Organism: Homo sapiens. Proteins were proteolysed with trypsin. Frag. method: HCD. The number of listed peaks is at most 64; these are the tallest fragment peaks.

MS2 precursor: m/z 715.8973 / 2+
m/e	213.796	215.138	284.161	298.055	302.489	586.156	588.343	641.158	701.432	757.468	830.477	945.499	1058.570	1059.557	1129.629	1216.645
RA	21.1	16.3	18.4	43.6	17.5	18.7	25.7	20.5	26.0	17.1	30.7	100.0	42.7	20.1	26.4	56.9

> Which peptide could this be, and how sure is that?
LTSALDELLQATR 99%

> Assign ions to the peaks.
588.34 (y5) | 701.43 (y6) | 830.48 (y7) | 945.50 (y8) | 1058.57 (y9) | 1129.63 (y10) | 1216.65 (y11) | 215.14 (b2) | 284.16 (b3-H2O)

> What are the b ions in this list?
b2.